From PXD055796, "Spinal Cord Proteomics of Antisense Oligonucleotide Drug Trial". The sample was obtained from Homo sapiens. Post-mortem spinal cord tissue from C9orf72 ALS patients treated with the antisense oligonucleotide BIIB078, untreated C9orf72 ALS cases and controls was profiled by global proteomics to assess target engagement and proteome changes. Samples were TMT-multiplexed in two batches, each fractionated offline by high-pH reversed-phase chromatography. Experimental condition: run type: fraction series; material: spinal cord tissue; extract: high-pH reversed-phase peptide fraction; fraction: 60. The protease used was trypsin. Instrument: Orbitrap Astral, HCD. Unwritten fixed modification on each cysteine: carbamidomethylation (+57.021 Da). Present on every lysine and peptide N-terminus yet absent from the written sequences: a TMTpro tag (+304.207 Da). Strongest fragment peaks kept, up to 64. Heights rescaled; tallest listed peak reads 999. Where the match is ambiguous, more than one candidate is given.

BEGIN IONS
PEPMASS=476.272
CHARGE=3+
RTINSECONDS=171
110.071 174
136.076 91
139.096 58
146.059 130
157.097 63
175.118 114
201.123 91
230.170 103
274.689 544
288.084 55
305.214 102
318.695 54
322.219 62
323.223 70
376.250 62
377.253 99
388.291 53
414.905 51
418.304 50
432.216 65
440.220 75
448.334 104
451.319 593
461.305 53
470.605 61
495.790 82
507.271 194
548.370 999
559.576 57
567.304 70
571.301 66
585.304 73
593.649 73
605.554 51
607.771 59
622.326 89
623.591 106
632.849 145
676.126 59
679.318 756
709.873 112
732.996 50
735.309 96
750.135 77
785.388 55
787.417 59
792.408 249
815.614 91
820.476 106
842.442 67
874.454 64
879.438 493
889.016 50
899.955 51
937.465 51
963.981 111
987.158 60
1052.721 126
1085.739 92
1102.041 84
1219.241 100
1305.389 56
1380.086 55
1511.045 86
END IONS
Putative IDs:
  SN(+0.98)GDLSPK (very likely)
Mods: deamidation on N2
Chemical formula: C49[13C]14H105N11[15N]4O21
Calculated monoisotopic mass: 1425.7961 Da
Intensity explained: 49%
Source protein: MARCKS-related protein (MARCKSL1, P49006)
Organism: Homo sapiens
Precursor neutral mass: 1425.794 Da
Peak annotations:
451.319: y1
548.370: y2
274.689: y2^2
507.271: b2
679.318: b4
792.408: b5
879.438: b6
201.123: LS internal
288.084: N(+0.98)GD internal
305.214: intact tag